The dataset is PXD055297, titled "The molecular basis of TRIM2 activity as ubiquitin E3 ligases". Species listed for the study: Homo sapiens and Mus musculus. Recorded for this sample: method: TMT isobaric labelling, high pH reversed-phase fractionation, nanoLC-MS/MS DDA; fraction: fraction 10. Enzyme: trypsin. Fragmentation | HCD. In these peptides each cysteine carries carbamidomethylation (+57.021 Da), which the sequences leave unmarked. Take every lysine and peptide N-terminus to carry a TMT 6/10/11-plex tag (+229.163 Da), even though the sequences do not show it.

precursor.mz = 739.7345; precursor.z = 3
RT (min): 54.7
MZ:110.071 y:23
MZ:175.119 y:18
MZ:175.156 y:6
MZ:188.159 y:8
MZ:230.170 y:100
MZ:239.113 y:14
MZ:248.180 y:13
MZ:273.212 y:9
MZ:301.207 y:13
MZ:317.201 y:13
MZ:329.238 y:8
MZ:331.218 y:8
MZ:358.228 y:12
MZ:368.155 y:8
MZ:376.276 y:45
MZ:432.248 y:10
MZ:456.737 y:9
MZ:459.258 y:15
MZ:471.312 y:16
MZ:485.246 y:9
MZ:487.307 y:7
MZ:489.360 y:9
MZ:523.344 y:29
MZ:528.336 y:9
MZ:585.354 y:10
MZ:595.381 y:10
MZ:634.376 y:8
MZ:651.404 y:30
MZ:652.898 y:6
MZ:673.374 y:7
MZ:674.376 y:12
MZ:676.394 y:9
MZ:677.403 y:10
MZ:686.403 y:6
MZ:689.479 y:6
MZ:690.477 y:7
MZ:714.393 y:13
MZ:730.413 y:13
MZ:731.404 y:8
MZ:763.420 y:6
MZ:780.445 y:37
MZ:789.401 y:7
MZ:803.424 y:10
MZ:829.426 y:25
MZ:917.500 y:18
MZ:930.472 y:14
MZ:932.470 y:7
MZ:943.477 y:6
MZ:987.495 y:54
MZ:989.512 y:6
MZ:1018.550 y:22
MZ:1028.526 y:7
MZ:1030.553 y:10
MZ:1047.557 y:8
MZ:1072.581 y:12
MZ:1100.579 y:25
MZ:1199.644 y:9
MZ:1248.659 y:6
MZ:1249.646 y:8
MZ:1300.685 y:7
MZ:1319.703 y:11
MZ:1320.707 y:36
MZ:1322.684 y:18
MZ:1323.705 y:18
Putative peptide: GALGGEDTGIVTHEQFK
Match confidence: 99%
Mods: only the fixed ones
Molecular formula: C92[13C]8H159N23[15N]2O31
Mass error: -1.2 ppm
Matched intensity: 59%
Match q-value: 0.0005
Protein match: Serine/threonine-protein kinase PAK 6 (Pak6, Q3ULB5)
Residues: 376-392
Neutral mass: 2216.182 Da
Order not shown by the fragments: G1-A2
Peak annotations: 376.276 -> y1 | 523.344 -> y2 | 651.404 -> y3 | 780.445 -> y4 | 917.500 -> y5 | 459.258 -> y5^2 | 1018.550 -> y6 | 358.228 -> b2 | 471.312 -> b3 | 528.336 -> b4 | 585.354 -> b5 | 714.393 -> b6 | 829.426 -> b7 | 930.472 -> b8 | 987.495 -> b9 | 1100.579 -> b10 | 1199.644 -> b11 | 1300.685 -> b12 | 634.376 -> y3-17 | 763.420 -> y4-17 | 686.403 -> a6 | 1072.581 -> a10 | 239.113 -> TH internal | 368.155 -> THE internal | 110.071 -> imm. H | 230.170 -> whole tag